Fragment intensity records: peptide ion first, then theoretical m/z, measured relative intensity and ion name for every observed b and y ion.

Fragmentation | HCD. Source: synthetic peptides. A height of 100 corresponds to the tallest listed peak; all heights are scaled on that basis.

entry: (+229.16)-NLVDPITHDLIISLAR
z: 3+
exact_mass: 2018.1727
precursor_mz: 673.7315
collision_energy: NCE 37
peak_mz: [175.119,246.156,344.213,359.240,446.272,457.297,519.309,556.366,559.356,569.833,617.835,626.375,671.393,674.377,674.901,730.919,768.445,785.524,881.529,900.551,982.577,1037.610,1138.658,1251.742,1348.795]
abundance: [9,2,9,2,8,21,10,15,18,7,17,1,100,10,9,2,11,25,11,35,6,15,14,1,2]
ann: ["y1","y2","b1","y3","y4","b2","y9++","b3","y5","y10++","b9++","y11++","b4","b10++","y12++","b11++","b5","y7","b6","y8","b7","y9","y10","y11","y12"]

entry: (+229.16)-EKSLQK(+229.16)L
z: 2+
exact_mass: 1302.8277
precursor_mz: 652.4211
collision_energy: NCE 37
peak_mz: [132.102,344.216,359.213,487.308,489.360,574.340,586.874,617.418,687.424,730.502,815.482,817.534]
abundance: [2,1,2,85,84,97,100,73,70,41,78,76]
ann: ["y1","b4++","b1","b2","y2","b3","b6++","y3","b4","y4","b5","y5"]

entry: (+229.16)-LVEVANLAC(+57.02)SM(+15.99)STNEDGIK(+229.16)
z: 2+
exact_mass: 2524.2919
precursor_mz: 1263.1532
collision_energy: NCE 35
peak_mz: [343.254,376.276,442.323,489.360,546.381,571.365,661.408,670.434,741.471,790.451,855.514,904.494,968.598,1005.541,1039.635,1092.573,1199.666,1286.698,1326.641,1486.672,1557.709,1855.873]
abundance: [41,59,34,8,100,82,14,48,43,9,52,14,41,13,32,17,15,6,4,5,5,3]
ann: ["b1","y1","b2","y2","y3","b3","y4","b4","b5","y5","b6","y6","b7","y7","b8","y8","b9","b10","y10","y11","y12","y15"]

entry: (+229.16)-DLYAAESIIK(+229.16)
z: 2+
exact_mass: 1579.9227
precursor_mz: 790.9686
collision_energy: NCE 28
peak_mz: [345.197,376.276,458.281,489.360,602.444,621.345,689.476,692.382,763.419,818.518,889.556,892.461,960.593,979.493,1092.578,1123.656,1205.661,1236.740]
abundance: [55,100,59,63,21,71,55,53,39,33,49,42,58,33,32,38,39,27]
ann: ["b1","y1","b2","y2","y3","b3","y4","b4","b5","y5","y6","b6","y7","b7","b8","y8","b9","y9"]

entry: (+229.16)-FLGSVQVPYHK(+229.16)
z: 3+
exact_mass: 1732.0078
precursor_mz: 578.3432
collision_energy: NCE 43
peak_mz: [257.171,338.703,376.276,377.239,387.229,490.323,513.335,547.344,634.376,676.398,733.445,773.451,861.503,872.519,960.572]
abundance: [47,11,68,23,7,17,55,28,100,18,40,34,33,2,3]
ann: ["y2++","y3++","y1","b1","y4++","b2","y2","b3","b4","y3","b5","y4","b6","y5","b7"]

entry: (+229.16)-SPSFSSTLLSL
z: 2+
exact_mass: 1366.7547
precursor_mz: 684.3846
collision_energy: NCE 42
peak_mz: [132.102,219.134,317.202,501.287,648.355,735.387,822.419,923.467,1036.551]
abundance: [22,38,41,76,100,53,44,63,10]
ann: ["y1","y2","b1","b3","b4","b5","b6","b7","b8"]

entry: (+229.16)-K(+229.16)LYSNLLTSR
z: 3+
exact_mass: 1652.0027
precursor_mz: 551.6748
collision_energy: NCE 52
peak_mz: [175.119,262.151,294.218,350.760,363.199,432.291,475.807,532.829,587.428,589.367,700.512,703.410,790.442,953.505,1064.651,1066.589]
abundance: [100,22,50,46,19,60,42,41,20,8,4,4,6,3,4,3]
ann: ["y1","y2","b1++","b2++","y3","b3++","b4++","b5++","b1","y5","b2","y6","y7","y8","b5","y9"]

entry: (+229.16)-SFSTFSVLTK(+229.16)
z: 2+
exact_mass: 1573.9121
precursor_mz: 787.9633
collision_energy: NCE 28
peak_mz: [317.202,376.276,464.271,477.323,551.303,590.407,652.350,689.476,776.508,799.419,886.451,923.576,985.519,1024.624,1098.603,1111.656,1199.651,1258.724]
abundance: [65,89,49,94,41,100,46,38,88,60,46,39,48,29,46,37,27,35]
ann: ["b1","y1","b2","y2","b3","y3","b4","y4","y5","b5","b6","y6","b7","y7","b8","y8","b9","y9"]